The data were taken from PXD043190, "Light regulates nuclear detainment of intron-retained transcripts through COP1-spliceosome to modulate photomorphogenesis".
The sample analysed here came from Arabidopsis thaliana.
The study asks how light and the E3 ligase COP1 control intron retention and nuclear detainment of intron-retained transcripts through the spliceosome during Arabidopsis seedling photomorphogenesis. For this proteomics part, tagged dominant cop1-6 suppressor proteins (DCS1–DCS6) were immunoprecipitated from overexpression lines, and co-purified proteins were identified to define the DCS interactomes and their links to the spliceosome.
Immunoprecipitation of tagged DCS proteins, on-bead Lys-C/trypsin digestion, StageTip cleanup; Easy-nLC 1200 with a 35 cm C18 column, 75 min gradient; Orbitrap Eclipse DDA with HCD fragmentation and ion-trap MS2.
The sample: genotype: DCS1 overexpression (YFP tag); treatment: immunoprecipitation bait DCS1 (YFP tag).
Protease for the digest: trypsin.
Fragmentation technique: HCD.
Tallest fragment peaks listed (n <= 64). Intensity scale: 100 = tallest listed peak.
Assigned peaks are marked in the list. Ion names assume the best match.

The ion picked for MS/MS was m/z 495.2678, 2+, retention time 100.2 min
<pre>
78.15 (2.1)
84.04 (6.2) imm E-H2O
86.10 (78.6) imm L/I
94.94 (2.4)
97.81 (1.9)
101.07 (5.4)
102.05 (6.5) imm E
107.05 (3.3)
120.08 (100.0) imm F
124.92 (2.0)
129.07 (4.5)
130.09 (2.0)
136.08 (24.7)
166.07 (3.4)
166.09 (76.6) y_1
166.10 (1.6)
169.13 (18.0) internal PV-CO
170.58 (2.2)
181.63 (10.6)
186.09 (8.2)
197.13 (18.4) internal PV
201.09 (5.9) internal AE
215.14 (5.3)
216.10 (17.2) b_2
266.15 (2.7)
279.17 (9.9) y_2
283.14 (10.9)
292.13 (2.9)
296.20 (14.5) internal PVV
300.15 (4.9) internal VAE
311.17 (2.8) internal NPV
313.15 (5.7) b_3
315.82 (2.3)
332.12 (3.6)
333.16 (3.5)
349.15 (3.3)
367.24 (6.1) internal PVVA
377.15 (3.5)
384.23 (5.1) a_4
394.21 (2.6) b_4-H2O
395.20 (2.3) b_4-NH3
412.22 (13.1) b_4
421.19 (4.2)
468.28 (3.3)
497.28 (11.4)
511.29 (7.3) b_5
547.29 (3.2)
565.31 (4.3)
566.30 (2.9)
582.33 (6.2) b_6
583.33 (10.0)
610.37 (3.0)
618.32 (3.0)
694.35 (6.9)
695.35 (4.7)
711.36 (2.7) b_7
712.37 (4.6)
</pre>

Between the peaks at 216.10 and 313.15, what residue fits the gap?
The residue mass of proline (P) is 97.05, which matches the gap of 97.05.

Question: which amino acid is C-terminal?
F, that is, phenylalanine.

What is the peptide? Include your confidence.
TNPVVAEIF [confident]

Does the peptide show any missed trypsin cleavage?
No.